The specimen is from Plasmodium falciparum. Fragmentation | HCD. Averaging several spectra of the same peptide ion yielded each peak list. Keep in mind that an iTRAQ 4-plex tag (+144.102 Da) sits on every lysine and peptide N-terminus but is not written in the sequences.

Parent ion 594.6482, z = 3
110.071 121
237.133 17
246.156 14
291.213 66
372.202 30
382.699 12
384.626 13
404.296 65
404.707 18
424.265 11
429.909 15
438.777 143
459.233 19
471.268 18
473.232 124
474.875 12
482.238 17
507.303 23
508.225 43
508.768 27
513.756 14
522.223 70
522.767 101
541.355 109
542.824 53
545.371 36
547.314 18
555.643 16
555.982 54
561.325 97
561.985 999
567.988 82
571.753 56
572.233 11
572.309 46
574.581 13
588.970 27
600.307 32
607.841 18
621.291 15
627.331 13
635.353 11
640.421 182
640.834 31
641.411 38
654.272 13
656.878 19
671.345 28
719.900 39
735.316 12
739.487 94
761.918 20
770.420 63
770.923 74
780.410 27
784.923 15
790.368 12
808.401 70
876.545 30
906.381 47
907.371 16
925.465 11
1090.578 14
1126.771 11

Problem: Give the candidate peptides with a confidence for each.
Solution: TGS[Phospho]VEAHHVVHIK
Confidence: almost certain, 98%

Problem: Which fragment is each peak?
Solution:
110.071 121 imm. H
237.133 17 HV internal
246.156 14 b1
291.213 66 y1
372.202 30 b3-H3PO4
382.699 12 unassigned
384.626 13 unassigned
404.296 65 y2
404.707 18 b7-H3PO4(2+)
424.265 11 unassigned
429.909 15 unassigned
438.777 143 y6(2+)
459.233 19 unassigned
471.268 18 b4-H3PO4
473.232 124 b8-H3PO4(2+)
474.875 12 unassigned
482.238 17 unassigned
507.303 23 y7(2+)
508.225 43 unassigned
508.768 27 unassigned
513.756 14 unassigned
522.223 70 b8(2+)
522.767 101 b9-H3PO4(2+)
541.355 109 y3
542.824 53 y8(2+)
545.371 36 unassigned
547.314 18 unassigned
555.643 16 unassigned
555.982 54 unassigned
561.325 97 unassigned
561.985 999 p-H3PO4(3+)
567.988 82 unassigned
571.753 56 b9(2+)
572.233 11 unassigned
572.309 46 b10-H3PO4(2+)
574.581 13 unassigned
588.970 27 p-NH3(3+)
600.307 32 b5-H3PO4
607.841 18 unassigned
621.291 15 b10(2+)
627.331 13 unassigned
635.353 11 unassigned
640.421 182 y4
640.834 31 b11-H3PO4(2+)
641.411 38 unassigned
654.272 13 unassigned
656.878 19 y10(2+)
671.345 28 b6-H3PO4
719.900 39 y12-H3PO4(2+)
735.316 12 unassigned
739.487 94 y5
761.918 20 unassigned
770.420 63 unassigned
770.923 74 unassigned
780.410 27 unassigned
784.923 15 unassigned
790.368 12 unassigned
808.401 70 b7-H3PO4
876.545 30 y6
906.381 47 b7
907.371 16 b7 13C
925.465 11 unassigned
1090.578 14 unassigned
1126.771 11 unassigned

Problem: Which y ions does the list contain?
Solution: y1, y2, y3, y4, y5, y6, y7, y8 and y10.